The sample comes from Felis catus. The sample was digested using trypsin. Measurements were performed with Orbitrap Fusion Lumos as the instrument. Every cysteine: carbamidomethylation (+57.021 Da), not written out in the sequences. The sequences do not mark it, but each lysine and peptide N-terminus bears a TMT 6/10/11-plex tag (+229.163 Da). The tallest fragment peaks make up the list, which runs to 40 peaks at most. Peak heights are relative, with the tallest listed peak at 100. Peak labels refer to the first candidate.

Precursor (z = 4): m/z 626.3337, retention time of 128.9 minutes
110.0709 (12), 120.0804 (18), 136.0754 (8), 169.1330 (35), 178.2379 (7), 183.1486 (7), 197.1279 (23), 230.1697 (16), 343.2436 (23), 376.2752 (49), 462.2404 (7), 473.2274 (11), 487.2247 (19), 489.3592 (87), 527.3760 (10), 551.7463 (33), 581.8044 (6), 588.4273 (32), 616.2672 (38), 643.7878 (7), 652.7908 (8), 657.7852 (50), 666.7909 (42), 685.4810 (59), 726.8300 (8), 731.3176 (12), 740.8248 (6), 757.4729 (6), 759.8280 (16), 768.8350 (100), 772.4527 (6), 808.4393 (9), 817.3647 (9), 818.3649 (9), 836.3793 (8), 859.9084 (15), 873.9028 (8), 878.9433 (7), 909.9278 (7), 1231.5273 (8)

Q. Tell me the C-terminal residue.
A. Residue: lysine (K).

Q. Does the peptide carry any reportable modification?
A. The answer is no.

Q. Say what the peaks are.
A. 110.0709 = imm H, 120.0804 = imm F, 169.1330 = int(PV-CO), 197.1279 = int(PV), 230.1697 = tag ion, 343.2436 = y(4)^2, 376.2752 = y(1), 487.2247 = b(6)^2, 489.3592 = y(2), 551.7463 = b(7)^2, 588.4273 = y(3), 616.2672 = b(8)^2, 657.7852 = b(9)-H2O^2, 666.7909 = b(9)^2, 685.4810 = y(4), 731.3176 = b(10)-H2O^2, 759.8280 = b(11)-H2O^2, 768.8350 = b(11)^2, 817.3647 = b(12)^2, 818.3649 = b(5)-H2O, 836.3793 = b(5), 873.9028 = b(13)^2, 1231.5273 = b(8)

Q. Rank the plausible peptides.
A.
1) DMLCSHEETFGPLAPVIK [99%]

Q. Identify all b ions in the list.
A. b5, b6, b7, b8, b9, b11, b12 and b13.

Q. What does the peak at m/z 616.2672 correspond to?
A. Assignment for m/z 616.2672: b(8)^2, i.e. the first 8 residues (DMLCSHEE), charge 2+.

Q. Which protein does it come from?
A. Succinate-semialdehyde dehydrogenase (ALDH5A1, A0ABI7ZDB1), residues 419 to 436.